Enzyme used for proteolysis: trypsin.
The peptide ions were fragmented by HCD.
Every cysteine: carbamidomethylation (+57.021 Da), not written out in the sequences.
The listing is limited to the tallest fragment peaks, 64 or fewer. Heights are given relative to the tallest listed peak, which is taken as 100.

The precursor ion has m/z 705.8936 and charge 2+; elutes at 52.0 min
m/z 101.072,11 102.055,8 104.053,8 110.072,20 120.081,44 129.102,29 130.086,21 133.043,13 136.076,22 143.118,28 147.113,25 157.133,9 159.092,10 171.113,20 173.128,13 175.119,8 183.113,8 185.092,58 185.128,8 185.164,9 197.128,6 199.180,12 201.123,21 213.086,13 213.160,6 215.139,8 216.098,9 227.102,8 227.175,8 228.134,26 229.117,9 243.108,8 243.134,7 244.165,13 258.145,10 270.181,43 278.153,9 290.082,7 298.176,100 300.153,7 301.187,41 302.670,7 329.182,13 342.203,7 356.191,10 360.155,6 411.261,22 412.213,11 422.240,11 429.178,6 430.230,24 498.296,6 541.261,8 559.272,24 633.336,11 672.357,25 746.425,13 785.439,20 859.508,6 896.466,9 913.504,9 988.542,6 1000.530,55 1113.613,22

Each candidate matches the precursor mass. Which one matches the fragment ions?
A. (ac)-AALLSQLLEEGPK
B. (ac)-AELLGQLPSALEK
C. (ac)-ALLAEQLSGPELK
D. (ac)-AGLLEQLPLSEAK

Answer: A

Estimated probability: 99%
Marked peaks:
* 101.07 = imm Q
* 102.06 = imm E
* 129.10 = y1-H2O
* 130.09 = y1-NH3
* 147.11 = y1
* 157.13 = internal AL-CO
* 173.13 = internal LS-CO
* 183.11 = internal LS-H2O
* 185.09 = b2
* 185.13 = internal AL
* 199.18 = internal LL-CO
* 201.12 = internal LS
* 215.14 = internal LE-CO
* 216.10 = internal SQ
* 227.18 = internal LL
* 243.13 = internal LE
* 244.17 = y2
* 270.18 = a3
* 298.18 = b3
* 301.19 = y3
* 329.18 = internal LSQ
* 411.26 = b4
* 430.23 = y4
* 498.30 = b5
* 541.26 = y5-H2O
* 559.27 = y5
* 672.36 = y6
* 785.44 = y7
* 896.47 = y8-NH3
* 913.50 = y8
* 1000.53 = y9
* 1113.61 = y10